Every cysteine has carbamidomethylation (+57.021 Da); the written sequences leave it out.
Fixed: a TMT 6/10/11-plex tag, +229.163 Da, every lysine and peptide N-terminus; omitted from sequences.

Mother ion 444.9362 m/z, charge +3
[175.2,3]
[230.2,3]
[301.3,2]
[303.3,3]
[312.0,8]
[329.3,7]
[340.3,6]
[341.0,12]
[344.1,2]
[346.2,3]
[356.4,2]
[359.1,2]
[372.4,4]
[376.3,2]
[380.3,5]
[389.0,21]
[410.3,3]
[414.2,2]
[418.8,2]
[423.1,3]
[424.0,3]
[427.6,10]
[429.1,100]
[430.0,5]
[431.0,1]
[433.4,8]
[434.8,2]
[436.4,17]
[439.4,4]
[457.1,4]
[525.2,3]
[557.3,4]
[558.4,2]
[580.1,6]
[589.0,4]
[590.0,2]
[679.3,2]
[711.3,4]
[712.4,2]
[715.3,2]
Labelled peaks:
- y(1) +R, 175.2
- y(4) +PPR, 525.2
- y(5)^2+ +P, 312.0
- y(6) +G, 679.3
- y(6)^2+, 340.3
- y(7)^2+ +P, 389.0
- b(1) +V, 329.3
- b(3) +DI, 557.3
- b(5) +PG, 711.3
- y(3)-H2O, 410.3
- b(3) isotope, 558.4
- b(5) isotope, 712.4
Peptide matches:
1. VDIPGPPPRR (near certain)
Modified residues: only the fixed ones | Chemical formula: C57[13C]4H102N17[15N]O15 | Theoretical neutral mass: 1331.7877 Da | Precursor mass error: -0.7 ppm | Bonds covered: 6 of 9 | Protein's organism: Mus musculus

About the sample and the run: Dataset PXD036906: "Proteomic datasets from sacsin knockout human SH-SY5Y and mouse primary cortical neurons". The material is from Mus musculus. Protease used: trypsin. The technique used to fragment the peptides was CID. MS2 resolution: low (0.5 m/z tolerance).